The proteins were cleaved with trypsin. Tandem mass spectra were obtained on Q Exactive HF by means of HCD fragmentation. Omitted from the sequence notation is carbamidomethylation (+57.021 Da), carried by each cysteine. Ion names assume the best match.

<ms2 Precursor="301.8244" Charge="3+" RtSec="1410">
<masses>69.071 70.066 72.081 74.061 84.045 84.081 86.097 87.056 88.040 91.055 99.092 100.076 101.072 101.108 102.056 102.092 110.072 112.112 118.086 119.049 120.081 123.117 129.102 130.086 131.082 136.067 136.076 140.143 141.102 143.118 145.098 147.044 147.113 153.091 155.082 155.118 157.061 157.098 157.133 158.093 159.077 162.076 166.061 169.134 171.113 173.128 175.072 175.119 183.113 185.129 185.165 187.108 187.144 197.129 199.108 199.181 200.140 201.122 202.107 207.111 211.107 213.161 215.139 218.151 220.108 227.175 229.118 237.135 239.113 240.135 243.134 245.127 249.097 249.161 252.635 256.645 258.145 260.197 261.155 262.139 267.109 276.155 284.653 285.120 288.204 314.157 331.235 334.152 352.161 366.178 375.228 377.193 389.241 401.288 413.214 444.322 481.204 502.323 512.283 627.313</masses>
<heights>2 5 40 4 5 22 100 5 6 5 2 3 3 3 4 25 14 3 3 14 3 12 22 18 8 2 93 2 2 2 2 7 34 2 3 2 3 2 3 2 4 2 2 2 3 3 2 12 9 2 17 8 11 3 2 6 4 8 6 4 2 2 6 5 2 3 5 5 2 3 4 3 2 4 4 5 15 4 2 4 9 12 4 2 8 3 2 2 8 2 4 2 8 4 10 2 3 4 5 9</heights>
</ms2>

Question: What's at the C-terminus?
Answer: Lysine, K.

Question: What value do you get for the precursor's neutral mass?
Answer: Evaluating 3 × (m/z − 1.00728) gives 902.451 Da.

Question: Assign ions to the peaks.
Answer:
immonium V	72.081
y1++	74.061
immonium E-H2O	84.045
immonium K-NH3	84.081
immonium L/I	86.097
immonium D	88.040
immonium K	101.108
immonium E	102.056
immonium H	110.072
y1-H2O+	129.102
y1-NH3+	130.086
immonium Y	136.076
y1+	147.113
internal LD-CO	201.122
y3++	207.111
internal LD	229.118
internal VH	237.135
internal HE-CO	239.113
internal HE-H2O	249.097
a2+	249.161
y4++	256.645
y2-H2O+	258.145
internal HE	267.109
y2+	276.155
y5++	314.157
internal DVH	352.161
internal VHE	366.178
y3+	413.214
internal DVHE	481.204
y4+	512.283
y5+	627.313

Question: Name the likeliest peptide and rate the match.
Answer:
* YLDVHEK (prob. 99%)

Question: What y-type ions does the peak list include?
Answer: y1, y2, y3, y4 and y5.